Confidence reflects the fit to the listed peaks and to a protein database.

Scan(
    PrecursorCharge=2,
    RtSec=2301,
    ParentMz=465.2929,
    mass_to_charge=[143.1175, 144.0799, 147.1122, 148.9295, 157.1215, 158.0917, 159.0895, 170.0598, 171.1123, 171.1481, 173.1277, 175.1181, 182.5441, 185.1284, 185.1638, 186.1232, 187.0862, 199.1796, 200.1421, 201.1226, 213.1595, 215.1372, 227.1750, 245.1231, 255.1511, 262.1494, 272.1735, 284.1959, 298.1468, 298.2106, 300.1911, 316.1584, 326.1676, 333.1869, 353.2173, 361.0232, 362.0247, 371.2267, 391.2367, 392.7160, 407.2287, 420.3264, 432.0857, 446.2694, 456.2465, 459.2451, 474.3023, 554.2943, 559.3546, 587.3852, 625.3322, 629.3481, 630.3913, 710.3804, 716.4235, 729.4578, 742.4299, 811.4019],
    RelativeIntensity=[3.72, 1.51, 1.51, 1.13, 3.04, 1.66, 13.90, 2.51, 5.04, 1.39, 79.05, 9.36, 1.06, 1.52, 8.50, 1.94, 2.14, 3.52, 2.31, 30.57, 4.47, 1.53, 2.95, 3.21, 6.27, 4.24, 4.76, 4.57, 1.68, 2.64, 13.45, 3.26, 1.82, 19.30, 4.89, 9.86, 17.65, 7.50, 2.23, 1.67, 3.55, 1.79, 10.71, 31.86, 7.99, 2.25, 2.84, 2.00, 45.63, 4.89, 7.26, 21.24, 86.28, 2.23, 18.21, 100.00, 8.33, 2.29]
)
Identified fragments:
729.4578  y7
630.3913  y6
173.1277  a2
559.3546  y5
446.2694  y4
201.1226  b2
333.1869  y3
300.1911  b3
175.1181  y1
185.1638  internal IV-CO
371.2267  b4
171.1123  internal VA
353.2173  b4-H2O
284.1959  internal IVA
213.1595  internal IV
262.1494  y2
143.1175  internal VA-CO
199.1796  internal LI-CO
316.1584  y3-NH3
245.1231  y2-NH3
227.1750  internal LI
298.2106  internal ALI
158.0917  y1-NH3
185.1284  internal AL
Interpretation: SIVALIASR [near certain, 99%]
Modifications: none
Theoretical neutral mass: 928.5706 Da
Bonds covered: 7 of 8
Precursor neutral mass: 928.571 Da
Order not shown by the fragments: S1-I2

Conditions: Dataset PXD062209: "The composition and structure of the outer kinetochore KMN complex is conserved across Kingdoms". The analysed material came from Arabidopsis thaliana. Experimental condition: material: cell suspension culture; extract: GSrhino affinity purification, on-bead digest. Digestion: trypsin. Acquisition instrument: Q Exactive.